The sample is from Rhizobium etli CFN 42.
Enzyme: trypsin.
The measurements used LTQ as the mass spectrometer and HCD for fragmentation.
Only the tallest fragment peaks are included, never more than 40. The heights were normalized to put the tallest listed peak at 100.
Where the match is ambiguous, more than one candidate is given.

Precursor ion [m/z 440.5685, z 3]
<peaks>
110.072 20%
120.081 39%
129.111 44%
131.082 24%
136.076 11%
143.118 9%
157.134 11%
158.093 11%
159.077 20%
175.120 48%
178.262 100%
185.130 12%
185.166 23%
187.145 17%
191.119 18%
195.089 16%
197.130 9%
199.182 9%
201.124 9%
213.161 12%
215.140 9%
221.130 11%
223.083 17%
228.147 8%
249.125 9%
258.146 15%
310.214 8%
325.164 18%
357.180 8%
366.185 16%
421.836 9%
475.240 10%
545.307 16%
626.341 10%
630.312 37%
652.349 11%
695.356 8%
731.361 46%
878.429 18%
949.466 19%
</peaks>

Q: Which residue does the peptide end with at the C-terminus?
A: Arginine, symbol R.

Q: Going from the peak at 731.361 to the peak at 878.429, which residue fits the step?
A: The difference is 147.068, which corresponds to phenylalanine (F), residue mass 147.068.

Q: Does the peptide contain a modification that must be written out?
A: No, there is none to report.

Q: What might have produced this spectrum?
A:
1) SAVIAFTGGFHGR (99%)

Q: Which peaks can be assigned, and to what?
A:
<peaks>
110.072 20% H immonium
120.081 39% F immonium
129.111 44% ?
131.082 24% a2+
136.076 11% ?
143.118 9% ?
157.134 11% int. IA-CO
158.093 11% y1-NH3+
159.077 20% b2+
175.120 48% y1+
178.262 100% ?
185.130 12% int. IA
185.166 23% int. VI-CO
187.145 17% ?
191.119 18% ?
195.089 16% int. HG
197.130 9% ?
199.182 9% ?
201.124 9% ?
213.161 12% int. VI
215.140 9% ?
221.130 11% int. FT-CO
223.083 17% ?
228.147 8% ?
249.125 9% int. FT
258.146 15% b3+
310.214 8% ?
325.164 18% ?
357.180 8% y7-H2O++
366.185 16% y7++
421.836 9% ?
475.240 10% y9++
545.307 16% ?
626.341 10% ?
630.312 37% y6+
652.349 11% ?
695.356 8% ?
731.361 46% y7+
878.429 18% y8+
949.466 19% y9+
</peaks>

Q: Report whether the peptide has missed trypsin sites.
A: Zero.